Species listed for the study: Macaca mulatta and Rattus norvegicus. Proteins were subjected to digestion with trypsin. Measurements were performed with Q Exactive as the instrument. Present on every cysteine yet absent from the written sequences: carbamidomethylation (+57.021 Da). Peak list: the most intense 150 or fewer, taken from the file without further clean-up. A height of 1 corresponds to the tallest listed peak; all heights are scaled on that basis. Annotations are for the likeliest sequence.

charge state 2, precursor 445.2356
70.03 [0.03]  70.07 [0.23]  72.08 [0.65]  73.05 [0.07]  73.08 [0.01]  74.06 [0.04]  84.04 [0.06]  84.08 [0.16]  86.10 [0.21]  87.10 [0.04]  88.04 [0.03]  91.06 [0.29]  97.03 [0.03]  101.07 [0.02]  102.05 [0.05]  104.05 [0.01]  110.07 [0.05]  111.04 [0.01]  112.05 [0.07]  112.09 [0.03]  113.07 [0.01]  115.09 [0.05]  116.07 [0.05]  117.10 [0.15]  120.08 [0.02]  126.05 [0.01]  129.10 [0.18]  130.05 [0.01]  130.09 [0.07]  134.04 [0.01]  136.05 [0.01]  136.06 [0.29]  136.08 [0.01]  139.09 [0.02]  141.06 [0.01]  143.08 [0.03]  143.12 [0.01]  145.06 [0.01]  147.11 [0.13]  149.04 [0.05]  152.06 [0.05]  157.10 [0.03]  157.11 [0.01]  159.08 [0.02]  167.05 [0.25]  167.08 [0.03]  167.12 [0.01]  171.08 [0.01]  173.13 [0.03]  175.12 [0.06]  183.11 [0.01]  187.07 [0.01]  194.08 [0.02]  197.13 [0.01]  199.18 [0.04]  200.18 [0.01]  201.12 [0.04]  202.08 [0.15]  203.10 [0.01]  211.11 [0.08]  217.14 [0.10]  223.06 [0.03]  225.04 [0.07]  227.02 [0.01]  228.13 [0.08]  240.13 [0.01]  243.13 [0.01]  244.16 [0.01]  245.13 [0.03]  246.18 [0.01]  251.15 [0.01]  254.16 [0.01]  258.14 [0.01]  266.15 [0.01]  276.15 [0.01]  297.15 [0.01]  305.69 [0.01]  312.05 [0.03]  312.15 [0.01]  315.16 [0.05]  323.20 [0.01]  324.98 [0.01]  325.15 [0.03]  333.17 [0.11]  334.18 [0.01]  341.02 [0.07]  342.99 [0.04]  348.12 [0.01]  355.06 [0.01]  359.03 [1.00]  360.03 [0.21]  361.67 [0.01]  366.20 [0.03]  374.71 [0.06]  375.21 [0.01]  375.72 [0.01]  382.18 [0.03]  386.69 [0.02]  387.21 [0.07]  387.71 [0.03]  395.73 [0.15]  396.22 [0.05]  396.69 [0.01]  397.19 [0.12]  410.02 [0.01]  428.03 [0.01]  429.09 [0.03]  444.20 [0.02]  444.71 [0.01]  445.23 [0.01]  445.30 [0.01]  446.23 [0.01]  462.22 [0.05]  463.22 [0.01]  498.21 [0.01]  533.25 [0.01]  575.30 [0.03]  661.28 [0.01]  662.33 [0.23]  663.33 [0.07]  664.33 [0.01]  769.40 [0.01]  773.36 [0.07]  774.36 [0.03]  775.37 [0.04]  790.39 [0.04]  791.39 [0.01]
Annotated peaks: 72.08: V immonium; 662.33: y6; 86.10: L/I immonium; 129.10: y1-H2O; 84.08: K-NH3 immonium; 147.11: y1; 333.17: y3; 228.13: b2; 211.11: b2-NH3; 663.33: y6 M+1; 130.09: y1-NH3; 773.36: y7-NH3; 84.04: E-H2O immonium; 462.22: y4; 102.05: E immonium; 315.16: b3; 790.39: y7; 87.10: L/I immonium M+1; 774.36: y7-NH3 M+1; 575.30: y5; 101.07: Q immonium; 386.69: y7-H2O 2+; 73.08: V immonium M+1; 258.14: y2-H2O; 791.39: y7 M+1; 664.33: y6 M+2; 334.18: y3 M+1; 297.15: b3-H2O; 276.15: y2; 463.22: y4 M+1
Best match: VQSLEGEK
Conf.: confident, 99%
Formula: C37H64N10O15 | Calculated mass: 888.4553 Da | Precursor mass error: +1.6 ppm | Intensity explained: 34% | Cleavages seen: 7 of 7 | Observed mass: 888.457 Da